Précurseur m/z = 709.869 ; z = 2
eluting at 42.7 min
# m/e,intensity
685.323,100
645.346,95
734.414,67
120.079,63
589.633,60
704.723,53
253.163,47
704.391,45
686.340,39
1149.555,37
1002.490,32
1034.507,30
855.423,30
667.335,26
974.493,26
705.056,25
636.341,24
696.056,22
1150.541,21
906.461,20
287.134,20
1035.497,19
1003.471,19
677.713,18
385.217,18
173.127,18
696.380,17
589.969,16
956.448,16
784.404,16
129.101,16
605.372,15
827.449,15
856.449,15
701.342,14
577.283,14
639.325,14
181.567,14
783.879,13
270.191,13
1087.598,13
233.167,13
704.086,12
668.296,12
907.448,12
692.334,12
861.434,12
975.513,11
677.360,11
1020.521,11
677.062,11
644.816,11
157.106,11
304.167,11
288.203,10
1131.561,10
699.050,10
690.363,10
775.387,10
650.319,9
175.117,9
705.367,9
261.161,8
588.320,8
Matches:
1. LRDGAGDVAFIRE 99%
Theoretical neutral mass: 1417.7314 Da | Explained intensity: 38% | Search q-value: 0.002 | Source protein: Lactotransferrin (LTF, P02788) | Protein positions: 218-230 | Protein's organism: Homo sapiens | Precursor neutral mass: 1417.723 Da | Residues whose order the peaks leave open: L1-R2, G4-A5, G6-D7, V8-A9, I11-R12
Identified fragments:
734.414 → y6
906.461 → y8
1034.507 → y10
1149.555 → y11
270.191 → b2
385.217 → b3
685.323 → b7
855.423 → b9
1002.490 → b10
636.341 → b12 2+
287.134 → y2-NH3
644.816 → y12-NH3 2+
253.163 → b2-NH3
668.296 → b7-NH3
974.493 → a10
120.079 → imm. F

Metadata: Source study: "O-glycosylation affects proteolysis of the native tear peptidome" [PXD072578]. Species of origin: Homo sapiens. Sample conditions: material: tear fluid; extract: endogenous peptides (10 kDa filtrate). Enzyme field: none; sample not digested. Instrument: Orbitrap Eclipse (fragmentation by HCD).